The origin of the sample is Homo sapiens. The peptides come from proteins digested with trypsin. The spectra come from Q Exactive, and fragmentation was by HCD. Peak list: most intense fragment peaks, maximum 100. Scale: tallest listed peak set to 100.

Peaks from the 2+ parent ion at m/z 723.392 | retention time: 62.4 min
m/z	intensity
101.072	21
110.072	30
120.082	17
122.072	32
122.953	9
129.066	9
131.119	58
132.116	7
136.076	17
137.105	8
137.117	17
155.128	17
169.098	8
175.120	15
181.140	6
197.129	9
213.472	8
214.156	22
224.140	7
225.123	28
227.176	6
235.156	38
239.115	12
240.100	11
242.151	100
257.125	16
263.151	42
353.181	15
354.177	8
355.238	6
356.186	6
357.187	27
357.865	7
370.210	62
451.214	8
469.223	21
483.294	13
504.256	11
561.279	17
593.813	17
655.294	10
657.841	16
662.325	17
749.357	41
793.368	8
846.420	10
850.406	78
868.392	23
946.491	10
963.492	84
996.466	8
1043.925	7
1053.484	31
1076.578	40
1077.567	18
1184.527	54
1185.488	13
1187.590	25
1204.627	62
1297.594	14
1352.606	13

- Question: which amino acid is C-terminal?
  Lysine [K].

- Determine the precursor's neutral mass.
  1444.769 Da; that is (m/z − 1.00728) times 2.

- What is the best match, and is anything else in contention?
  IQQILTSTGFSDK[+8.0142]
How sure: 99%
Alternatives: none in contention

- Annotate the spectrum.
  155.128 -> y1, 357.187 -> y3, 504.256 -> y4, 561.279 -> y5, 662.325 -> y6, 749.357 -> y7, 850.406 -> y8, 963.492 -> y9, 1076.578 -> y10, 1204.627 -> y11, 242.151 -> b2, 370.210 -> b3, 483.294 -> b4, 137.117 -> y1-H2O, 593.813 -> y11-H2O++, 657.841 -> y12-H2O++, 224.140 -> b2-H2O, 225.123 -> b2-NH3, 353.181 -> b3-NH3, 214.156 -> a2, 227.176 -> internal-IL, 257.125 -> internal-QQ, 355.238 -> internal-QIL, 101.072 -> imm(Q), 120.082 -> imm(F)

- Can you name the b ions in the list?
  b2, b3 and b4.